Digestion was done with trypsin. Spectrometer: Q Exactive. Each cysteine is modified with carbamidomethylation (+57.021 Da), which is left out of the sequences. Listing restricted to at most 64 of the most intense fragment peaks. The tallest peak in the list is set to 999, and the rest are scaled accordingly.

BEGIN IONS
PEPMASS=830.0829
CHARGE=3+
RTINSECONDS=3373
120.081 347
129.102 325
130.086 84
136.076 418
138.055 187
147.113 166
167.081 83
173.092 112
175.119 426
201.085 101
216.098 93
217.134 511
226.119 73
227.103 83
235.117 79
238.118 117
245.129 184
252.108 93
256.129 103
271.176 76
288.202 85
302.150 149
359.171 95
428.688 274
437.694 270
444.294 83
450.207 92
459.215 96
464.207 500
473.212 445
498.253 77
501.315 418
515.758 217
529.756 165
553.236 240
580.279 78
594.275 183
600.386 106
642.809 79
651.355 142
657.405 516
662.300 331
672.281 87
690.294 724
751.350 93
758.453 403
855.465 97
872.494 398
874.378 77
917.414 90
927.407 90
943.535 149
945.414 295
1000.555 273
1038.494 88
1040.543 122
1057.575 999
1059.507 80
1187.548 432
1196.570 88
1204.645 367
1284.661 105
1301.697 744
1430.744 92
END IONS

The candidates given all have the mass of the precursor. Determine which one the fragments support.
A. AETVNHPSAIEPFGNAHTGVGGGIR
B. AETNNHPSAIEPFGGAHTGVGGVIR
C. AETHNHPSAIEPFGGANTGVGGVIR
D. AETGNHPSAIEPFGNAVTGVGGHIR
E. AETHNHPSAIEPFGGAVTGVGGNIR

Answer: C

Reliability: almost certain, 99%
Labelled peaks: 120.081: imm. F, 173.092: a2+, 175.119: y1+, 201.085: b2+, 216.098: internal NT, 217.134: internal PF-CO, 227.103: internal EP, 235.117: internal HP, 238.118: internal PSA-H2O, 245.129: internal PF, 252.108: internal HN, 256.129: internal PSA, 271.176: y2-NH3+, 288.202: y2+, 302.150: internal PFG, 359.171: internal PFGG, 428.688: b8-H2O++, 437.694: b8++, 444.294: y4+, 464.207: b9-H2O++, 473.212: b9++, 498.253: internal PSAIE, 501.315: y5+, 529.756: b10++, 553.236: b5+, 594.275: b11++, 600.386: y6+, 642.809: b12++, 651.355: y14++, 657.405: y7+, 662.300: a6+, 672.281: b6-H2O+, 690.294: b6+, 758.453: y8+, 855.465: y9-NH3+, 872.494: y9+, 874.378: b8+, 927.407: b9-H2O+, 943.535: y10+, 945.414: b9+, 1000.555: y11+, 1040.543: y12-NH3+, 1057.575: y12+, 1187.548: b11+, 1204.645: y13+, 1284.661: y14-NH3+, 1301.697: y14+, 1430.744: y15+